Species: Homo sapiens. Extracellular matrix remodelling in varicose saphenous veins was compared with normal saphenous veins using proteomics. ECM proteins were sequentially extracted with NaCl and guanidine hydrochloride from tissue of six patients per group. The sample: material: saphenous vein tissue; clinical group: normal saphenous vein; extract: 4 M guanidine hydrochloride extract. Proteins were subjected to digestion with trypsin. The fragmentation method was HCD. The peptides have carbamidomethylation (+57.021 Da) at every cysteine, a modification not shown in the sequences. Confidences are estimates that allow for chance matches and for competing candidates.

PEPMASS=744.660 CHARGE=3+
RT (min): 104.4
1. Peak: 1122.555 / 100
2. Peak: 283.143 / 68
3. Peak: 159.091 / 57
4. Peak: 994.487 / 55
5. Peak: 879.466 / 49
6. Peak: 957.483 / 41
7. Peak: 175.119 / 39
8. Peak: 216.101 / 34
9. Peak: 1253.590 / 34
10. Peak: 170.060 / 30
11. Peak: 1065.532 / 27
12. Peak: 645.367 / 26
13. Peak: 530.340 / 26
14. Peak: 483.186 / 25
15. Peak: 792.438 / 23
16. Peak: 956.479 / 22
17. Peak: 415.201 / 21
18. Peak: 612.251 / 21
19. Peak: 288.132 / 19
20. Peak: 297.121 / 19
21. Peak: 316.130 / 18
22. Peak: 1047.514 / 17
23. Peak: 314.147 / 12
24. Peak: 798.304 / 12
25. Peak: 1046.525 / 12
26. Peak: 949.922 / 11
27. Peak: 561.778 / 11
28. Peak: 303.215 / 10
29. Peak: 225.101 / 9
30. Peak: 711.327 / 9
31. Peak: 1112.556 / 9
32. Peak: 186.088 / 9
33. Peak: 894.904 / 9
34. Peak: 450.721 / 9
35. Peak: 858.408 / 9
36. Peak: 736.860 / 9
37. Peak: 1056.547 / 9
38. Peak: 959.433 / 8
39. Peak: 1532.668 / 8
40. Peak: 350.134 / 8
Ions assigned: 175.12 (y1 +R), 303.22 (y2 +K), 530.34 (y4 +NI), 645.37 (y5 +D), 792.44 (y6 +F), 879.47 (y7 +S), 994.49 (y8 +D), 1065.53 (y9 +A), 1122.56 (y10 +G), 561.78 (y10++), 1253.59 (y11 +M), 894.90 (y16++), 316.13 (b2 +WE), 1047.51 (y9-H2O), 949.92 (y17-H2O++), 612.25 (b5-H2O), 798.30 (b7-H2O), 288.13 (a2), 186.09 (QG internal), 350.13 (ADY internal), 159.09 (imm W)
Sequences that fit:
1. WEQGQ(deam)ADYMGADSFDNIKR, probability 80%
2. WEQ(deam)GQADYMGADSFDNIKR, probability 15%
3. WEQGQADYMGADSFDNIKR via the M+1 peak, probability 5%
Protein: Glycogenin-1 (GYG1, P46976) | Species: Homo sapiens | Measured neutral mass: 2230.958 Da